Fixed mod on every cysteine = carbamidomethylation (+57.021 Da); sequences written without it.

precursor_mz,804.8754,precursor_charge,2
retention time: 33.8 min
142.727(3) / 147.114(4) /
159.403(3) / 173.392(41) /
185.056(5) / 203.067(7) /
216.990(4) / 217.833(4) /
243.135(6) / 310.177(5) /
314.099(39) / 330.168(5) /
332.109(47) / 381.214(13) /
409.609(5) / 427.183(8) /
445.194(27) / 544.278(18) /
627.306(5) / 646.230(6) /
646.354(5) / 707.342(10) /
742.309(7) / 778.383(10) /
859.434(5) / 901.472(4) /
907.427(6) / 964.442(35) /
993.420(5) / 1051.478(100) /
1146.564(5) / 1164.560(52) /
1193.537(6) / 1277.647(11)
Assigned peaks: 147.11: y1, 185.06: b2-H2O, 203.07: b2, 243.14: internal EL, 310.18: y2, 314.10: b3-H2O, 330.17: internal SEL, 332.11: b3, 381.21: y3, 427.18: b4-H2O, 445.19: b4, 544.28: y4, 627.31: b6-H2O, 707.34: y5, 778.38: y6, 907.43: y7, 964.44: y8, 1051.48: y9, 1164.56: y10, 1277.65: y11
ID: DSELLSGEAYYAYK
Estimated probability: 0.99
Elemental formula: C73H105N15O26; Theoretical neutral mass: 1607.7355 Da; Explained intensity: 80%; Backbone bonds with an ion: 12 of 13; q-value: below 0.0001; Source protein: Leucine-binding protein domain-containing protein (FEAC_21700, A0A0D8FSZ8); Protein positions: 170-183; Measured neutral mass: 1607.736 Da

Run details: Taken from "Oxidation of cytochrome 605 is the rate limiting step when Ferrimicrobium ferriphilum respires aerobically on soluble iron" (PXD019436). Biological source: Ferrimicrobium acidiphilum DSM 19497. Sample conditions: run type: fraction series; strain: DSM 19497; material: cells; fraction: basic reverse phase fraction 07. Protein cleavage by trypsin. Acquired on Orbitrap Fusion with HCD.